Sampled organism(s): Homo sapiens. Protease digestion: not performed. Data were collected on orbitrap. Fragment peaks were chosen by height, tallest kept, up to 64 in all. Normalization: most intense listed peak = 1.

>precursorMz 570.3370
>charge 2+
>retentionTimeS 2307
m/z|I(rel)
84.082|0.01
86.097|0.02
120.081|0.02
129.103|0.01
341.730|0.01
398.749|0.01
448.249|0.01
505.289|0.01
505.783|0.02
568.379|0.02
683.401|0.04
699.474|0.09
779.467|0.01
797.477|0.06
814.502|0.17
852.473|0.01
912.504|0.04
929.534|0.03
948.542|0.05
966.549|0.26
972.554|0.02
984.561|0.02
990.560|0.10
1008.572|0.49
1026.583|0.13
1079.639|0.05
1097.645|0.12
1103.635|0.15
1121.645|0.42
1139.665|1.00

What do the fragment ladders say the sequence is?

The precursor ion (m/z 570.3370, charge 2+) has a neutral mass of 1138.659 Da.

In the y series, reading runs from the C-terminus and begins at water plus a proton (19.018):
y 699.474: +680.456 = residues left unassigned
y 814.502: +115.028 = D
y 929.534: +115.032 = D
y 1026.583: +97.049 = P
MH+ minus the last y ion: 113.08 = L/I

Series: b; read from: N-terminus; start: a proton (1.007):
b 852.473: +851.466 = residues left unassigned
b 1008.572: +156.099 = R
From the final b ion to the whole peptide (MH+ minus water): 113.08 = L/I

Between the cleavages of b 852.473 and y 699.474, by the precursor mass: 411.27 = residues left unassigned

Partial sequence: LPDD(411.27 Da)RL. L = Leu or Ile.

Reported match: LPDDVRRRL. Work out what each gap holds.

The gap of 411.27 is VRR, calculated 411.271.
Peptide mass: 1138.657 Da (calculated).

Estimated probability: 0.99
Annotated peaks: 1139.665: parent, 1008.572: b8, 814.502: y6, 1026.583: y8, 990.560: b8-H2O, 699.474: y5, 797.477: y6-NH3, 912.504: y7-NH3, 929.534: y7, 568.379: VRRR internal, 86.097: imm(L/I), 852.473: b7, 341.730: y5-NH3(2+), 398.749: y6-H2O(2+)